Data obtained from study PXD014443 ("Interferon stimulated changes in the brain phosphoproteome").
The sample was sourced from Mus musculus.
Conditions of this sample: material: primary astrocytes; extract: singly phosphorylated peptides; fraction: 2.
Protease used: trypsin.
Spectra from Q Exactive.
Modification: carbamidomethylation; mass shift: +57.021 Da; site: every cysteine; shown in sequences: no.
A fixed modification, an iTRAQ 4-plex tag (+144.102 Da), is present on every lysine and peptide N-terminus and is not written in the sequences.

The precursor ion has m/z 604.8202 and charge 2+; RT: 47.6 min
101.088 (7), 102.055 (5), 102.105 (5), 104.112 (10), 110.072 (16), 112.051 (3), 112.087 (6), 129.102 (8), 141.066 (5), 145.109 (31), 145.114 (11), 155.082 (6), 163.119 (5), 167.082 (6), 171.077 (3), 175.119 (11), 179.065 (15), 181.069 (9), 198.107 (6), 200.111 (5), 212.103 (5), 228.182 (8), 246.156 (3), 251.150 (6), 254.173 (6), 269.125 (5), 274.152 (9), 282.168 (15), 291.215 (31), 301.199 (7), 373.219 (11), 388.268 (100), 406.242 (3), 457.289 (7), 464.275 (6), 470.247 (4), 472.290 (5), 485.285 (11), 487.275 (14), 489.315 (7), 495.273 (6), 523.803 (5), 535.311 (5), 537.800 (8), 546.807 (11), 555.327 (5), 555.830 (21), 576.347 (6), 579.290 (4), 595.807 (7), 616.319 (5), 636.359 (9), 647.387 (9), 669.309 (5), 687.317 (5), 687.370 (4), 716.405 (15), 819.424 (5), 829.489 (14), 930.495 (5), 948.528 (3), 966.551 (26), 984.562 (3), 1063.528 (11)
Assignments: 291.215 is y1 | 388.268 is y2 | 489.315 is y3 | 576.347 is y4 | 647.387 is y5 | 282.168 is b1 | 472.290 is y3-NH3 | 716.405 is y6-H3PO4 | 829.489 is y7-H3PO4 | 464.275 is b3-H3PO4 | 535.311 is b4-H3PO4 | 254.173 is a1 | 555.830 is precursor-H3PO4++ | 595.807 is precursor-H2O++ | 110.072 is immonium H | 145.109 is cleaved tag
Candidates, best first:
1. HLS(+79.97)ASTPK, probability 99%
Mods: phosphorylation on S3 | Chemical formula: C44[13C]6H86N13[15N]2O17P | Monoisotopic mass: 1207.6206 Da | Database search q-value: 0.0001 | From protein: Protein capicua homolog (Cic, Q924A2) | Organism: Mus musculus | Order not shown by the fragments: L2-S3